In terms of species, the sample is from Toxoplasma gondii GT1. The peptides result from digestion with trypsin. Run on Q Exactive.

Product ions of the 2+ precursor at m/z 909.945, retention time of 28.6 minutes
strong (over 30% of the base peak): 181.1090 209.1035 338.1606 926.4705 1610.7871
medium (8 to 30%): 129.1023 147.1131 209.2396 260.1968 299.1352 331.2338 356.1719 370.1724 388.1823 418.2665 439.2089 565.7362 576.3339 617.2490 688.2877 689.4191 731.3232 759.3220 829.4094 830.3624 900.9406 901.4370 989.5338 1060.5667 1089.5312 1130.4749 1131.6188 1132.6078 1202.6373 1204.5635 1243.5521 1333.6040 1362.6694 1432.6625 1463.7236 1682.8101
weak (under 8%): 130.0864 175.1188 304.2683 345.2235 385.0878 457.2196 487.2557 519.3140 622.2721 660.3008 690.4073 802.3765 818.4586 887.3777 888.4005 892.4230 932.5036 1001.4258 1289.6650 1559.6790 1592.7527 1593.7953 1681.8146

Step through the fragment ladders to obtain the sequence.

Precursor (2+) at m/z 909.945: neutral mass 1817.875 Da.

Starting from water plus a proton (19.018), the y series reads from the C-terminus:
y1 147.1131: +128.0953 = K
y2 260.1968: +113.0837 = L/I
y3 331.2338: +71.0370 = A
y4 418.2665: +87.0327 = S
y5 519.3140: +101.0475 = T
y6 576.3339: +57.0199 = G
y7 689.4191: +113.0852 = L/I
y8 818.4586: +129.0395 = E
y9 932.5036: +114.0450 = N
y10 989.5338: +57.0302 = G
y11 1060.5667: +71.0329 = A
y13 1202.6373: +142.0706 = maybe A + A
y14 1362.6694: +160.0321 = C(+57.02)
y15 1463.7236: +101.0542 = T
y16 1610.7871: +147.0635 = F
y17 1681.8146: +71.0275 = A
Remainder from the last y ion to MH+: 137.07 = H

b ladder as read from the N-terminus, with a proton (1.007) as the base:
b2 209.1035: +208.0962 = a mass that would fit A + H
b3 356.1719: +147.0684 = F
b4 457.2196: +101.0477 = T
b5 617.2490: +160.0294 = C(+57.02)
b6 688.2877: +71.0387 = A
b7 759.3220: +71.0343 = A
b8 830.3624: +71.0404 = A
b9 887.3777: +57.0153 = G
b10 1001.4258: +114.0481 = N
b11 1130.4749: +129.0491 = E
b12 1243.5521: +113.0772 = L/I
b(n) 1559.6790: +316.1269 = a mass that would fit C(+57.02) + R
Taking water and the last b ion from MH+ leaves 241.19 = a mass that would fit K + L/I

Matched peptide: HAFTC(cam)AAAGNELGTSALK. Calculated mass: 1817.873 Da. Note that the steps do not separate L from I.

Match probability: 0.99
Fragment matches: y1-18 129.1023 | y1-17 130.0864 | y1 147.1131 | a2 181.1090 | b2 209.1035 | y2 260.1968 | y3 331.2338 | b3-18 338.1606 | b3 356.1719 | y4 418.2665 | b4-18 439.2089 | b4 457.2196 | y5 519.3140 | b11^2 565.7362 | y6 576.3339 | b5 617.2490 | b12^2 622.2721 | b6 688.2877 | y7 689.4191 | b7 759.3220 | y8 818.4586 | b8 830.3624 | b9 887.3777 | prec-18^2 900.9406 | prec-17^2 901.4370 | y9 932.5036 | y10 989.5338 | b10 1001.4258 | y11 1060.5667 | b11 1130.4749 | y13 1202.6373 | b12 1243.5521 | y14 1362.6694 | y15 1463.7236 | b16 1559.6790 | y16 1610.7871 | y17 1681.8146 | y17 iso1 1682.8101